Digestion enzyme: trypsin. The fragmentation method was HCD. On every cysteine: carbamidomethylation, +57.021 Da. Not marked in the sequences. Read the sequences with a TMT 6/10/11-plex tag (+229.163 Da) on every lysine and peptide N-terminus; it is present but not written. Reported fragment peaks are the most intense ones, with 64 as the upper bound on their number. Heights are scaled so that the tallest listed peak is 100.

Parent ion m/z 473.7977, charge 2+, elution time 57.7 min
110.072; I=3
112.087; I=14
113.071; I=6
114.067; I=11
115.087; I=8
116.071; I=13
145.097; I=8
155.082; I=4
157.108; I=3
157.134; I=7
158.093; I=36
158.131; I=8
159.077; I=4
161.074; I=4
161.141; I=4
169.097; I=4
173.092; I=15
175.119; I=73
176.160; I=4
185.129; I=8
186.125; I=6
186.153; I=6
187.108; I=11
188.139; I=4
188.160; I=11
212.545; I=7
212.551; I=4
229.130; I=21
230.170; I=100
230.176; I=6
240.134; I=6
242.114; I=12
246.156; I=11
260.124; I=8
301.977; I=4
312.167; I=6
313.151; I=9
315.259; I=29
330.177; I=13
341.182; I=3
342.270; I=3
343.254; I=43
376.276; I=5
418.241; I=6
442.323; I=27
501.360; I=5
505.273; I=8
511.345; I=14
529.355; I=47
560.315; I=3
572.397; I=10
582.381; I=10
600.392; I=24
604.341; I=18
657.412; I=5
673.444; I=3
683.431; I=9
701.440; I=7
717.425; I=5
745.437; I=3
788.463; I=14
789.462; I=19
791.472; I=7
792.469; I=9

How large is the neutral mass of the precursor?
Taking the proton mass 1.00728 off the m/z and then multiplying by 2 gives 945.581 Da.

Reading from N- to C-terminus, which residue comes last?
It is arginine (R).

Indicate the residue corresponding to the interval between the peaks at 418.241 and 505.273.
The peaks are 87.032 apart, matching serine (S) with residue mass 87.032.

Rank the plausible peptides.
1) IVSATAR | almost certain, 99%

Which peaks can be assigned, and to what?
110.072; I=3 [unknown]
112.087; I=14 [immonium R-17]
113.071; I=6 [unknown]
114.067; I=11 [unknown]
115.087; I=8 [unknown]
116.071; I=13 [unknown]
145.097; I=8 [internal-AT-28]
155.082; I=4 [internal-AT-18]
157.108; I=3 [y1-18]
157.134; I=7 [unknown]
158.093; I=36 [y1-17]
158.131; I=8 [unknown]
159.077; I=4 [internal-SA]
161.074; I=4 [unknown]
161.141; I=4 [unknown]
169.097; I=4 [internal-VS-18]
173.092; I=15 [internal-AT]
175.119; I=73 [y1]
176.160; I=4 [unknown]
185.129; I=8 [unknown]
186.125; I=6 [unknown]
186.153; I=6 [unknown]
187.108; I=11 [internal-VS]
188.139; I=4 [unknown]
188.160; I=11 [unknown]
212.545; I=7 [unknown]
212.551; I=4 [unknown]
229.130; I=21 [y2-17]
230.170; I=100 [whole tag]
230.176; I=6 [unknown]
240.134; I=6 [unknown]
242.114; I=12 [internal-SAT-18]
246.156; I=11 [y2]
260.124; I=8 [internal-SAT]
301.977; I=4 [unknown]
312.167; I=6 [unknown]
313.151; I=9 [unknown]
315.259; I=29 [a1]
330.177; I=13 [y3-17]
341.182; I=3 [unknown]
342.270; I=3 [unknown]
343.254; I=43 [b1]
376.276; I=5 [unknown]
418.241; I=6 [y4]
442.323; I=27 [b2]
501.360; I=5 [a3]
505.273; I=8 [y5]
511.345; I=14 [b3-18]
529.355; I=47 [b3]
560.315; I=3 [unknown]
572.397; I=10 [a4]
582.381; I=10 [b4-18]
600.392; I=24 [b4]
604.341; I=18 [y6]
657.412; I=5 [unknown]
673.444; I=3 [a5]
683.431; I=9 [b5-18]
701.440; I=7 [b5]
717.425; I=5 [unknown]
745.437; I=3 [unknown]
788.463; I=14 [unknown]
789.462; I=19 [unknown]
791.472; I=7 [unknown]
792.469; I=9 [unknown]

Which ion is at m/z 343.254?
The m/z 343.254 peak is b1, meaning the first residue (I), charge 1+.